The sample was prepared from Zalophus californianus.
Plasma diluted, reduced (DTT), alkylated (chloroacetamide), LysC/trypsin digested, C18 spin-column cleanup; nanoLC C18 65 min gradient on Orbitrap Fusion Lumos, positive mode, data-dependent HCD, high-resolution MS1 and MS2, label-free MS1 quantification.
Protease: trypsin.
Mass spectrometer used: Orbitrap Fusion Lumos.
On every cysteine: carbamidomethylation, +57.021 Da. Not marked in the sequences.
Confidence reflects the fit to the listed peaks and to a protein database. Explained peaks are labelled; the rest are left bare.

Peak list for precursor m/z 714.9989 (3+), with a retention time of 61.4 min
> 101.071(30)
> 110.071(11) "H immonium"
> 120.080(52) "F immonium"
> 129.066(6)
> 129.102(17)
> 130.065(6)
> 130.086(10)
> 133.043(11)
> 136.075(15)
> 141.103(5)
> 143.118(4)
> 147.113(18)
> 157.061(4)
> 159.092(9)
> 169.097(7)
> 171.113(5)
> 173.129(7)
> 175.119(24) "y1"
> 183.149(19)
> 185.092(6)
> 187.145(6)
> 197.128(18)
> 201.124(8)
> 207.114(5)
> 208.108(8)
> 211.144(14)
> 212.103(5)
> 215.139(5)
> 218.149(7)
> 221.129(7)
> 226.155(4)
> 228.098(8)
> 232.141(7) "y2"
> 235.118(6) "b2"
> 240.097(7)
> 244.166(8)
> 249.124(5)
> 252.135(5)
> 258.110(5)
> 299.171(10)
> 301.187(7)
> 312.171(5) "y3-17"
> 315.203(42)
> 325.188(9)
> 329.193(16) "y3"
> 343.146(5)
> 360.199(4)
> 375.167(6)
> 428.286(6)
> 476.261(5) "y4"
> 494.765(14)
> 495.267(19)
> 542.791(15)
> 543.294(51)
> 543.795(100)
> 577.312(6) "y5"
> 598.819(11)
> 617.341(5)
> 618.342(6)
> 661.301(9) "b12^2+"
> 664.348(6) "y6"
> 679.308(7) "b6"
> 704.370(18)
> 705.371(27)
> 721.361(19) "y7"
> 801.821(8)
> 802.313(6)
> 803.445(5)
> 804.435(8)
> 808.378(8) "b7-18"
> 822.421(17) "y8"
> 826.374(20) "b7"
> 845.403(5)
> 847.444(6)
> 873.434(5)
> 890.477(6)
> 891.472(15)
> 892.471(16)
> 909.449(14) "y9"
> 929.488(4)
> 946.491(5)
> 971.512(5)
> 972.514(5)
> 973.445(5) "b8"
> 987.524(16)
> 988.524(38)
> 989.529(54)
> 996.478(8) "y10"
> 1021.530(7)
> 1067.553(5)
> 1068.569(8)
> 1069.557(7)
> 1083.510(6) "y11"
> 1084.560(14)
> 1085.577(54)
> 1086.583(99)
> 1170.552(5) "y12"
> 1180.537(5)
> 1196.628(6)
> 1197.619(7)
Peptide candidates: {"HPDLESFFSSSSTGSTFPGR": "99%"}
PTMs: none
Molecular formula: C94H135N25O33
Precursor error: +4.4 ppm
Explained intensity: 19%
Cleavages seen: 15 of 19
Organism: Zalophus californianus
Observed mass: 2141.975 Da